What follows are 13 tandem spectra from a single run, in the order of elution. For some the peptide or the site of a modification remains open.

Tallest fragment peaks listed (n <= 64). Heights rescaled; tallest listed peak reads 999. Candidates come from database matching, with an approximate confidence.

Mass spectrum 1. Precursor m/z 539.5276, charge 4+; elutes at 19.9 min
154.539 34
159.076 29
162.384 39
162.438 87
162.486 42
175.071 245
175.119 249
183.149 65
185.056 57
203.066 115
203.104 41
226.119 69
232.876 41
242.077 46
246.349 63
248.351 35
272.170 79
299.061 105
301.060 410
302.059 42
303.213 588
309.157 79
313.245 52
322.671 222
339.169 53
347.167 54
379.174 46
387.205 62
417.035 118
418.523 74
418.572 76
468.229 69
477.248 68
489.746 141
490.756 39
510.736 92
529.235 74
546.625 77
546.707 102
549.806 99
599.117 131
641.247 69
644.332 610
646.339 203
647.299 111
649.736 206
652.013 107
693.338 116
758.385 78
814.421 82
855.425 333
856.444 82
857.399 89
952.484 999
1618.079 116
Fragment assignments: y(1) (175.119), y(2) (303.213), y(5) (644.332), y(5)(2+) (322.671), y(6) (758.385), y(7) (855.425), y(8) (952.484), b(2) (203.066), y(8)-NH3(2+) (468.229), b(2)-H2O (185.056), b(3)-H2O (242.077), a(2) (175.071), int PPN (309.157)
Sequence: DSGPLNHGSKPLPPNPEDKR
Estimated confidence: highly likely, 90%
Other contenders: none in contention

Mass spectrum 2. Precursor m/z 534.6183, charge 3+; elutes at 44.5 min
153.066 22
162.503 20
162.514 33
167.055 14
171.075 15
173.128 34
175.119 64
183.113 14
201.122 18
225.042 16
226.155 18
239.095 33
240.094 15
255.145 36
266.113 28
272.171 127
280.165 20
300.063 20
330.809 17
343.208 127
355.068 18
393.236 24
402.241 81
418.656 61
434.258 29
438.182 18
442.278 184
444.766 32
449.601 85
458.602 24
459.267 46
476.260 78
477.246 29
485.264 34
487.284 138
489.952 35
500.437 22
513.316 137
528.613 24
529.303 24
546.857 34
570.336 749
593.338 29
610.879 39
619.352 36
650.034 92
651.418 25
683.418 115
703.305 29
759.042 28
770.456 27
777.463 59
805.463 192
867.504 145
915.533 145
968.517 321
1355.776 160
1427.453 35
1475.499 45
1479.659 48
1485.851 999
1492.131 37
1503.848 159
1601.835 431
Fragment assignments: y(1) (175.119), y(2) (272.171), y(3) (343.208), y(4) (442.278), y(5) (513.316), y(6) (570.336), y(7) (683.418), y(8) (770.456), y(9) (867.504), y(9)(2+) (434.258), y(12)(2+) (610.879), y(2)-NH3 (255.145), precursor-H2O(3+) (528.613), precursor (1601.835), int PKKPSL (651.418)
Sequence: [+42.0106]-ATS[+79.9663]PKKPSLGAVAPR
Estimated confidence: highly likely, 85%
Other contenders: [+42.0106]-AT[+79.9663]SPKKPSLGAVAPR, less likely, 15%
Too few site-determining ions to place the modification firmly.

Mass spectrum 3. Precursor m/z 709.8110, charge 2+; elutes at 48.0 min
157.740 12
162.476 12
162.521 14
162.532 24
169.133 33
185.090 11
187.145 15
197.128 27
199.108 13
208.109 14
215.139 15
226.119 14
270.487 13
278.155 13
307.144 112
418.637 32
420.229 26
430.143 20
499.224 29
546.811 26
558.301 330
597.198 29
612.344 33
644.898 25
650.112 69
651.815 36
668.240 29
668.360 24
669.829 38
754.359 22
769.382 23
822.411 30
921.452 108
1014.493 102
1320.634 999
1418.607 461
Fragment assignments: y(2) (307.144), y(3) (420.229), y(7) (822.411), b(5) (597.198), b(6) (668.240), b(5)-H3PO4 (499.224), b(8)-H3PO4 (754.359), b(10)-H3PO4 (1014.493), precursor (1418.607)
Sequence: RASS[+79.9663]DAPSFLC[+57.0215]K
Estimated confidence: about even, 45%
Other contenders: RAS[+79.9663]SDAPSFLC[+57.0215]K, about even, 45%
Too few site-determining ions to place the modification firmly.

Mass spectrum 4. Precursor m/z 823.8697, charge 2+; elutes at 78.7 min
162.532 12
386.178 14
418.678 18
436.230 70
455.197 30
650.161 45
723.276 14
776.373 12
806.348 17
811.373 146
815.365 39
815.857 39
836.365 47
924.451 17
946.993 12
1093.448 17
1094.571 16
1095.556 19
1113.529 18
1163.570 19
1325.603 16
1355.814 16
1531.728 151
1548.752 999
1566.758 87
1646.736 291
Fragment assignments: y(3) (436.230), y(6) (811.373), y(7) (924.451), y(9) (1094.571), b(3) (386.178), b(6) (723.276), b(7) (836.365), b(4)-H3PO4 (455.197), b(10)-H3PO4 (1113.529), precursor (1646.736)
Sequence: NRDS[+79.9663]AVIPYDFNR
Estimated confidence: highly likely, 90%
Other contenders: none in contention

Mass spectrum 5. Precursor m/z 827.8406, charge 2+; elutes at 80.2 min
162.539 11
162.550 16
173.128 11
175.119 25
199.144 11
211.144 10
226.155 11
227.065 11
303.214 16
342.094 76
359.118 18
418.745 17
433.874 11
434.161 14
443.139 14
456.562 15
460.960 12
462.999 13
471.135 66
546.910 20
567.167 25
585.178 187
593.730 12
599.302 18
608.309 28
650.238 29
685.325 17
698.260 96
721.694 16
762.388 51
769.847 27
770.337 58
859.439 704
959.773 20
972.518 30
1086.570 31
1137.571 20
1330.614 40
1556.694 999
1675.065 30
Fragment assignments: y(1) (175.119), y(2) (303.214), y(6) (762.388), y(7) (859.439), y(8) (972.518), y(9) (1086.570), y(10)(2+) (608.309), y(10)-H2O(2+) (599.302), b(2)-H3PO4 (227.065), b(3)-H3PO4 (342.094), b(4)-H3PO4 (471.135), b(5)-H3PO4 (585.178), b(6)-H3PO4 (698.260), int LP (211.144), int DEN (359.118), int PSGWEK (685.325)
Sequence: [+42.0106]-S[+79.9663]DDENLPSGWEKR
Estimated confidence: almost certain, 99%
Other contenders: none in contention

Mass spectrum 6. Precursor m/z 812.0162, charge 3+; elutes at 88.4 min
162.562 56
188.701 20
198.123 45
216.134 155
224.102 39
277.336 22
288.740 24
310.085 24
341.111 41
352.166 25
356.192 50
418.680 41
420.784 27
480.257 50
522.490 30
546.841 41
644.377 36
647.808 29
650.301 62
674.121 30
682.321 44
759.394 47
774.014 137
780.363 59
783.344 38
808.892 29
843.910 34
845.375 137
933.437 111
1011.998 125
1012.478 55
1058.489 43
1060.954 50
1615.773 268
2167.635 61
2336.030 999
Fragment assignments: y(5) (644.377), y(6) (759.394), y(13) (1615.773), b(2) (216.134), y(18)-H3PO4(2+) (1060.954), b(2)-H2O (198.123), b(4)-H3PO4 (356.192)
Sequence: SKS[+79.9663]APTS[+79.9663]PC[+57.0215]DQDIKDLENIR
Estimated confidence: more likely than not, 65%
Other contenders: SKSAPT[+79.9663]S[+79.9663]PC[+57.0215]DQDIKDLENIR, less likely, 10%; SKS[+79.9663]APT[+79.9663]SPC[+57.0215]DQDIKDLENIR, less likely, 10%; S[+79.9663]KSAPTS[+79.9663]PC[+57.0215]DQDIKDLENIR, less likely, 5%
Too few site-determining ions to place the modification firmly.

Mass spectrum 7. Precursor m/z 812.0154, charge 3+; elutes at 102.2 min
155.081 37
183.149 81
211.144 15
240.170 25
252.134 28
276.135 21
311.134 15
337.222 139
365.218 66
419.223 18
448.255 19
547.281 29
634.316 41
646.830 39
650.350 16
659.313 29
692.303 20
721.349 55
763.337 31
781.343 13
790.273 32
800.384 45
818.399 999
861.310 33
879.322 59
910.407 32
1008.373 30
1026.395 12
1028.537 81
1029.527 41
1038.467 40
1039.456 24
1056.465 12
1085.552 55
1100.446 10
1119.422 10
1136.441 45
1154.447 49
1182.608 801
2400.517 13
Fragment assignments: y(4) (419.223), y(6) (547.281), y(7) (634.316), y(8) (721.349), y(9) (818.399), y(11) (1028.537), y(12) (1085.552), y(13) (1182.608), y(9)-H2O (800.384), y(14)-H2O(2+) (646.830), b(9)-H3PO4 (879.322), b(10)-H3PO4 (1026.395), b(11)-H3PO4 (1154.447), int PG (155.081), int PI-CO (183.149), int PI (211.144), int PGP (252.134), int FQ (276.135), int PGPI (365.218), int PSQAFQ (659.313)
Sequence: S[+79.9663]ASTS[+79.9663]PSQAFQPGPIPSSGAGSQK
Estimated confidence: less likely, 25%
Other contenders: SASTS[+79.9663]PS[+79.9663]QAFQPGPIPSSGAGSQK, less likely, 15%; SAS[+79.9663]TS[+79.9663]PSQAFQPGPIPSSGAGSQK, less likely, 15%; SAST[+79.9663]S[+79.9663]PSQAFQPGPIPSSGAGSQK, less likely, 10%; none of these, less likely, 35%
Too few site-determining ions to place the modification firmly.

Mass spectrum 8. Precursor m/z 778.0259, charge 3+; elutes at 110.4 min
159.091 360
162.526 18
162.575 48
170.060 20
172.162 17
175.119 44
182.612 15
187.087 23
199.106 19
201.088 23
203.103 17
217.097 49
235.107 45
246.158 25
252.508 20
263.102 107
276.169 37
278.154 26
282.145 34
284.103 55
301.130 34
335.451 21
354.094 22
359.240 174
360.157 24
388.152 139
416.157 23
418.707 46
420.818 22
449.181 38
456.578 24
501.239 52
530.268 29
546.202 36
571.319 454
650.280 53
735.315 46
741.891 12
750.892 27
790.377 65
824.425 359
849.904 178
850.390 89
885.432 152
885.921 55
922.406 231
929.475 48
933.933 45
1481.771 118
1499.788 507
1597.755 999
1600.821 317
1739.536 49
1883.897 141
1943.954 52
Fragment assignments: y(1) (175.119), y(2) (246.158), y(3) (359.240), y(5) (571.319), y(8) (922.406), y(14) (1597.755), y(15)(2+) (849.904), y(16)(2+) (885.432), y(17) (1883.897), b(2) (263.102), b(3) (449.181), b(6) (735.315), y(8)-H3PO4 (824.425), y(14)-H3PO4 (1499.788), y(14)-H2O(2+) (790.377), y(15)-H3PO4 (1600.821), y(17)-NH3(2+) (933.933), b(4)-NH3 (546.202), a(2) (235.107), int TP (199.106), int TT (203.103), int FK (276.169), int WN (301.130), int DWN (416.157), W immonium (159.091)
Sequence: FDWNATPTTTFKPSS[+79.9663]PDLAR
Estimated confidence: highly likely, 85%
Other contenders: FDWNATPTTTFKPS[+79.9663]SPDLAR, less likely, 15%
Too few site-determining ions to place the modification firmly.

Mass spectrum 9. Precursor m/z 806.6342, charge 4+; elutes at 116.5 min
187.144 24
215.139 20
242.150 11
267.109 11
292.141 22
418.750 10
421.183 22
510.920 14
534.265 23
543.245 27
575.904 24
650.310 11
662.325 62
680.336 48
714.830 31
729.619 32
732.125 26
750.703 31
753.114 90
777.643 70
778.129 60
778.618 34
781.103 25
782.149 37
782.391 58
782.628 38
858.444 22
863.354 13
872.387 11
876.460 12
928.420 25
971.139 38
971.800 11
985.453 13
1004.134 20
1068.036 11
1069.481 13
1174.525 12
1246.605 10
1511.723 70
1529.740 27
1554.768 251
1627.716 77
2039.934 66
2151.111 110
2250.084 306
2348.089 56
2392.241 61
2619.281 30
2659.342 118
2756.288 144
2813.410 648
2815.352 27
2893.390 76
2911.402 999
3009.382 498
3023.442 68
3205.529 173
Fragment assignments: y(6) (680.336), y(14)(2+) (863.354), y(14)(3+) (575.904), y(18)(2+) (1069.481), y(20) (2348.089), y(20)(2+) (1174.525), y(26) (3009.382), b(2) (215.139), b(8) (876.460), y(6)-H2O (662.325), y(14)-H3PO4 (1627.716), y(16)-H3PO4(2+) (928.420), y(18)-H3PO4 (2039.934), y(20)-H3PO4 (2250.084), y(26)-H3PO4 (2911.402), b(8)-H2O (858.444), a(2) (187.144), precursor-H3PO4(4+) (782.149), int LQ (242.150), int HE (267.109), int PGH (292.141), int PGHE (421.183), int PGHEL (534.265)
Sequence: LTPGHELQPLALIDARPC[+57.0215]S[+79.9663]RAS[+79.9663]SLMSSR
Estimated confidence: less likely, 15%
Other contenders: LTPGHELQPLALIDARPC[+57.0215]SRAS[+79.9663]SLMSS[+79.9663]R, less likely, 10%; LTPGHELQPLALIDARPC[+57.0215]SRAS[+79.9663]SLMS[+79.9663]SR, less likely, 10%; LTPGHELQPLALIDARPC[+57.0215]S[+79.9663]RASSLMSS[+79.9663]R, less likely, 10%; none of these, about even, 55%
Too few site-determining ions to place the modification firmly.

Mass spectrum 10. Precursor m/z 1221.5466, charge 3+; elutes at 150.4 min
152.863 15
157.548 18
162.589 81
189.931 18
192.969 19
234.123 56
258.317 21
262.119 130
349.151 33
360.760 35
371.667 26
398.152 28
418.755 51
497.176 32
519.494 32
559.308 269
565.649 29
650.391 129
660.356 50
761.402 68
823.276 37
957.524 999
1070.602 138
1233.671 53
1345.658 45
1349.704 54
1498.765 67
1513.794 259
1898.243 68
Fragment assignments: y(5) (559.308), y(6) (660.356), y(7) (761.402), y(9) (957.524), y(10) (1070.602), y(11) (1233.671), b(2) (262.119), b(3) (349.151), a(2) (234.123)
Sequence: NFSPLATDIMSHTC[+57.0215]GSLDES[+79.9663]ADYLPVTTPSVEK
Estimated confidence: less likely, 25%
Other contenders: NFSPLATDIMSHTC[+57.0215]GS[+79.9663]LDESADYLPVTTPSVEK, less likely, 20%; NFSPLATDIMS[+79.9663]HTC[+57.0215]GSLDESADYLPVTTPSVEK, less likely, 20%; NFSPLATDIMSHT[+79.9663]C[+57.0215]GSLDESADYLPVTTPSVEK, less likely, 10%; none of these, less likely, 25%
Too few site-determining ions to place the modification firmly.

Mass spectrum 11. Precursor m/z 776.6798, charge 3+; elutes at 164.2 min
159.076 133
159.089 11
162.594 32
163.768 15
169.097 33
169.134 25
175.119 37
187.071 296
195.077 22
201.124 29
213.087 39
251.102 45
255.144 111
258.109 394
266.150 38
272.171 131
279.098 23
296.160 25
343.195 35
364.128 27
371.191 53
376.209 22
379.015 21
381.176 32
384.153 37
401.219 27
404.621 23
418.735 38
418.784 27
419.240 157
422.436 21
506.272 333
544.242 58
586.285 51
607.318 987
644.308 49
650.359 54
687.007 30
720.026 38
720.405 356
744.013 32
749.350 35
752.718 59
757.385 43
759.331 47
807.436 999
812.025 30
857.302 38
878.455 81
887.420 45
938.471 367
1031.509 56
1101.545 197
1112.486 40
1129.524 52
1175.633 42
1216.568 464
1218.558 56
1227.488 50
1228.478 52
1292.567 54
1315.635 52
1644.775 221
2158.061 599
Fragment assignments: y(1) (175.119), y(2) (272.171), y(3) (419.240), y(4) (506.272), y(5) (607.318), y(6) (720.405), y(7) (807.436), y(8) (938.471), y(9) (1101.545), y(10) (1216.568), y(11) (1315.635), b(2) (213.087), b(8) (749.350), b(11) (1112.486), b(12) (1227.488), y(2)-NH3 (255.144), b(2)-H2O (195.077), b(12)-H3PO4 (1129.524), precursor-H3PO4(3+) (744.013), int PA (169.097), int LS (201.124), int DY-CO (251.102), int DY (279.098), int S[+79.9663]PV (364.128)
Sequence: DPALSGAHS[+79.9663]PVDYMSITSFPR
Estimated confidence: highly likely, 85%
Other contenders: DPALS[+79.9663]GAHSPVDYMSITSFPR, less likely, 10%
Too few site-determining ions to place the modification firmly.

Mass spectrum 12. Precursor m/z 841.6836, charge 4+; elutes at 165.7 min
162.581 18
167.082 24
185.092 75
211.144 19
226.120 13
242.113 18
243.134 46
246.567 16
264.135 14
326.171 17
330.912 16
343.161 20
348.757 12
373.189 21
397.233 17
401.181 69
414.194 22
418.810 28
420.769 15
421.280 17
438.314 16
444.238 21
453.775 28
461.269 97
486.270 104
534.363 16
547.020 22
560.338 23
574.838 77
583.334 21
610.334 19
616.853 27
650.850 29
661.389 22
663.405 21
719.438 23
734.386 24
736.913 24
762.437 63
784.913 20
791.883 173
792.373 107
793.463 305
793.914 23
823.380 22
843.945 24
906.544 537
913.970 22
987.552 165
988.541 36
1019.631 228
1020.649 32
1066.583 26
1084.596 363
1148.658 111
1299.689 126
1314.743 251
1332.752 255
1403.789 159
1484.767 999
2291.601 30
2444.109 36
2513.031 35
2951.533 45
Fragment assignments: y(4) (461.269), y(5) (560.338), y(6) (661.389), y(7) (762.437), y(9) (987.552), y(10) (1084.596), y(14)(2+) (791.883), b(2) (211.144), b(4) (486.270), b(5) (583.334), b(7) (793.463), b(8) (906.544), b(9) (1019.631), b(10) (1148.658), y(4)-NH3 (444.238), y(10)-H2O (1066.583), y(12)-H3PO4(2+) (650.850), y(14)-H3PO4 (1484.767), y(16)-H3PO4(2+) (843.945), b(12)-H2O (1332.752), b(13)-H2O (1403.789), int PS-H2O (167.082), int PS (185.092), int PQ (226.120), int LE (243.134), int PQF (373.189), int PPLI (421.280), int PPLIL (534.363), int PPLILE (663.405)
Sequence: LPQFPPLILETTASATTPSFS[+79.9663]PPQTTVTNVK
Estimated confidence: highly likely, 95%
Other contenders: none in contention

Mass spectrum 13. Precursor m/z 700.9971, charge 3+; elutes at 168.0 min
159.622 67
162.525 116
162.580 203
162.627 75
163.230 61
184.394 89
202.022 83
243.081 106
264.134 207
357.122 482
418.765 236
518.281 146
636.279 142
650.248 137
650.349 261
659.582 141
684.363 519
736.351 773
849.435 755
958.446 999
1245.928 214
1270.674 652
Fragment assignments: y(4) (518.281), y(6) (736.351), y(7) (849.435), y(12) (1270.674), y(13)(2+) (684.363), b(2) (243.081), b(3) (357.122), b(6)-H3PO4 (636.279), b(10)-H3PO4 (958.446)
Sequence: [-17.0265]-QMNLS[+79.9663]PPPAGPVIMSIEEK
Estimated confidence: highly likely, 90%
Other contenders: none in contention

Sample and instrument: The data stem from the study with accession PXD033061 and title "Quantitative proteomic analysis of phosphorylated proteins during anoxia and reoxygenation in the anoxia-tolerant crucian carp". The biological material was derived from Carassius carassius. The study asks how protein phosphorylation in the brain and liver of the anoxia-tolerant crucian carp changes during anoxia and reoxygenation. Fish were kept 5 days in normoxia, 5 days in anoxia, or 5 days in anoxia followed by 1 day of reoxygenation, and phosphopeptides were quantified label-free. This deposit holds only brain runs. Sample conditions: material: brain; extract: phosphopeptides (TiO2 enrichment). The digestion used trypsin. These spectra were measured on Q Exactive.